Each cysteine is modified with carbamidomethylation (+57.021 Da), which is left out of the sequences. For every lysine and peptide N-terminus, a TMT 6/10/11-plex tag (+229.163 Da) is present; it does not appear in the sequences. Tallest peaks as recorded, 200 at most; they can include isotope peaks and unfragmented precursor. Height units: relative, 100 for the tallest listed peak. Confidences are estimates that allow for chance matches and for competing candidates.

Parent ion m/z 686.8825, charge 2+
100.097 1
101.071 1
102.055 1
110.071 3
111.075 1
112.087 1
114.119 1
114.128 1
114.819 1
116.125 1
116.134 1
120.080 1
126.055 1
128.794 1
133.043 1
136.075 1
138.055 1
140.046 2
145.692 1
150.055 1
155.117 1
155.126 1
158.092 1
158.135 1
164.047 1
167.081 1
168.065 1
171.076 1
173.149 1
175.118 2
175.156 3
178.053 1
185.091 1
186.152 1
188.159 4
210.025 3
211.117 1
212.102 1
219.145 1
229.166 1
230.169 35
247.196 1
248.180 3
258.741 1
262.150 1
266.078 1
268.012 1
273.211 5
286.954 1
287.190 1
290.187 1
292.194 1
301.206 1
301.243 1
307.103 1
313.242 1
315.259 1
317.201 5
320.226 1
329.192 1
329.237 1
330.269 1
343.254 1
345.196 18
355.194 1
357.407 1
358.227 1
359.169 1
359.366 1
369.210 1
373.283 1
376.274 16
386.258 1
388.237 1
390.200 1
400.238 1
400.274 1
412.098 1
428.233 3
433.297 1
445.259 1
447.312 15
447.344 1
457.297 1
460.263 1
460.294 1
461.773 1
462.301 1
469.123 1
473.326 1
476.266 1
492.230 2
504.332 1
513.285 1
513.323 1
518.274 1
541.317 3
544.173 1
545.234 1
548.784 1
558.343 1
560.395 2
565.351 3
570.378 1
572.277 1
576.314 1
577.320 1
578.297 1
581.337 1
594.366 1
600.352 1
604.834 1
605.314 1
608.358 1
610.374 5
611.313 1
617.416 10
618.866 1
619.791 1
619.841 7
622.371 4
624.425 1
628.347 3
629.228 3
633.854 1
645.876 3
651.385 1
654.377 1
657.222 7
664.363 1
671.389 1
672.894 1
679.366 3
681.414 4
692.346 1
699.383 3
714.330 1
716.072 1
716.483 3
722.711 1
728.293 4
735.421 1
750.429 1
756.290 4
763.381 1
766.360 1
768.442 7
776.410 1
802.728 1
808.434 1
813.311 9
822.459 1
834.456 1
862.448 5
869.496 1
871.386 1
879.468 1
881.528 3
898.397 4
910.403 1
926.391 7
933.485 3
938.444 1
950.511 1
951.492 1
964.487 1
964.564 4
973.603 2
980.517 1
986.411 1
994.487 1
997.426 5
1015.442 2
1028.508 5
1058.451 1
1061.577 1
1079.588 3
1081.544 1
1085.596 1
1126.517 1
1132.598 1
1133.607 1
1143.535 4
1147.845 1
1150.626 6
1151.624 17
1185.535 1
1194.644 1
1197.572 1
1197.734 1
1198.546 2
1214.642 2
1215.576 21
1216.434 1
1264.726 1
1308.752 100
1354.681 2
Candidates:
  DM[+15.9949]LSAYAK | firm
Monoisotopic mass: 1371.7474 Da; Precursor error: +2.2 ppm; Intensity explained: 29%; Bond coverage: 7 of 7; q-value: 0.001; From protein: Ribosomal protein L19 (NEMVEDRAFT_v1g248539, A7T1P0); Residues: 183-190; Measured neutral mass: 1371.750 Da
Annotation: 376.274 y(1), 447.312 y(2), 610.374 y(3), 681.414 y(4), 768.442 y(5), 881.528 y(6), 345.196 b(1), 492.230 b(2), 605.314 b(3), 692.346 b(4), 763.381 b(5), 750.429 y(5)-H2O, 964.564 y(7)-CH4SO, 428.233 b(2)-CH4SO, 541.317 b(3)-CH4SO, 628.347 b(4)-CH4SO, 699.383 b(5)-CH4SO, 862.448 b(6)-CH4SO, 933.485 b(7)-CH4SO, 317.201 a(1), 577.320 a(3), 136.075 Imm-Y, 230.169 whole tag

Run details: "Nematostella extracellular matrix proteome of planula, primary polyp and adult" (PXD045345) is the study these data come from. Sample origin: Nematostella vectensis. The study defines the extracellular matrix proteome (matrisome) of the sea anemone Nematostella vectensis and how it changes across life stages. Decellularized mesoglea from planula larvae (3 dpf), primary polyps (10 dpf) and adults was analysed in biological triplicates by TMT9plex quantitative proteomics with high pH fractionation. Proteins were proteolysed with trypsin. Data acquired on Q Exactive.